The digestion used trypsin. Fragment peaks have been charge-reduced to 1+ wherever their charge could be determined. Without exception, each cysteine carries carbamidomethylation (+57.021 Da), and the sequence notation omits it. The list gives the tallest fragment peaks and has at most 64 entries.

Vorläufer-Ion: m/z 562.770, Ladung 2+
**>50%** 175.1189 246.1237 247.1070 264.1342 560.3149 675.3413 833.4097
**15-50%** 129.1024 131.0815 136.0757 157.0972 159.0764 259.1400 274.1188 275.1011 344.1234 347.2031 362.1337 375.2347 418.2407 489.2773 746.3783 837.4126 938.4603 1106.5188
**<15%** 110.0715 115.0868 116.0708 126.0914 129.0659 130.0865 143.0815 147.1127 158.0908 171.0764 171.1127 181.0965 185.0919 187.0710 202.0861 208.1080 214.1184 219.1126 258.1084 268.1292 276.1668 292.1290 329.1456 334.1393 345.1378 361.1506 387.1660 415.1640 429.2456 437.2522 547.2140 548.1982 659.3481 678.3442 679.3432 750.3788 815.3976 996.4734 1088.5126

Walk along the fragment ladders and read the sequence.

The precursor ion at m/z 562.770 carries charge 2+, so its neutral mass is 1123.525 Da.

The y-ion series, read from the C-terminus, with a start of 19.018 (water plus a proton):
y1 175.1189: +156.1011 = R
y2 276.1668: +101.0479 = T
y3 347.2031: +71.0363 = A
y4 418.2407: +71.0376 = A
y5 489.2773: +71.0366 = A
y6 560.3149: +71.0376 = A
y7 675.3413: +115.0264 = D
y8 746.3783: +71.0370 = A
y9 833.4097: +87.0314 = S
y10 996.4734: +163.0637 = Y
The whole peptide (MH+) lies 128.06 above the last y ion, matching Q

The spectrum is assigned to QYSADAAAATR, calculated mass 1123.526 Da.

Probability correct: 0.99
Fragment matches:
ion	m/z
internal AA-CO	115.0868
internal SA-CO	131.0815
imm(Y)	136.0757
internal AA	143.0815
y1-NH3	158.0908
internal SA	159.0764
y1	175.1189
internal AD	187.0710
internal AAA	214.1184
internal ADA	258.1084
y2-NH3	259.1400
a2	264.1342
b2-H2O	274.1188
b2-NH3	275.1011
y2	276.1668
b2	292.1290
internal ADAA	329.1456
internal SADA	345.1378
y3	347.2031
b3-H2O	361.1506
b3-NH3	362.1337
y4	418.2407
y5	489.2773
b5-H2O	547.2140
b5-NH3	548.1982
y6	560.3149
y7	675.3413
y8	746.3783
y9-H2O	815.3976
y9	833.4097
y10	996.4734